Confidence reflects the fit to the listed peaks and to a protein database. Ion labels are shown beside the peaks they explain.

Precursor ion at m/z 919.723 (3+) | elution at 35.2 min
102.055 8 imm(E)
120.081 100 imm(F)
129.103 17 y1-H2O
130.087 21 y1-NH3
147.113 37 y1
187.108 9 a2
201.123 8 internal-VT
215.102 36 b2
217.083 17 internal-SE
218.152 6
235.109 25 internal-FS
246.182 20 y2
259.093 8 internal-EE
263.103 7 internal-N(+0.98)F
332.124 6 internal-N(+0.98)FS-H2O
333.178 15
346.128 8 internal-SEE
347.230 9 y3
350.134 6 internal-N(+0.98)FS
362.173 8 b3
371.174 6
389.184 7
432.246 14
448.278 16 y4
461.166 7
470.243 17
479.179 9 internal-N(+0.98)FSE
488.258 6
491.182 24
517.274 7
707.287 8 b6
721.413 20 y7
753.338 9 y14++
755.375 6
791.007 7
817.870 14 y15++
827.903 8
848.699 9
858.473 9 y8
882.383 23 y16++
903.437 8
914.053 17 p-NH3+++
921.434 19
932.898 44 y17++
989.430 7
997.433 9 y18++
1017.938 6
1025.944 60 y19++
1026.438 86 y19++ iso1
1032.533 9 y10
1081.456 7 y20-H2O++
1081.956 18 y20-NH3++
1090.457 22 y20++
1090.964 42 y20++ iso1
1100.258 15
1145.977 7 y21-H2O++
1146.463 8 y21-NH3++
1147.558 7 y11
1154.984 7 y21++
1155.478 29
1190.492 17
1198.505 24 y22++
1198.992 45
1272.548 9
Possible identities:
  VN(+0.98)FSEEGETEEDDQDSSHSSVTTVK - high, 99%
PTMs: deamidation on N2 | Molecular formula: C111H169N29O53 | Calculated monoisotopic mass: 2756.1421 Da | Matched intensity: 74% | Cleavages seen: 18 of 24 | Protein match: Torsin-1A-interacting protein 1 (TOR1AIP1, Q5JTV8) | Taxon: Homo sapiens | Observed mass: 2756.147 Da | Order taken from the database: V1-N2, D12-Q14, S19-V21

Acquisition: The sample was sourced from Homo sapiens. Experimental condition: method: Q Exactive, LC-MS/MS. Digestion: trypsin. Ion dissociation was performed by HCD.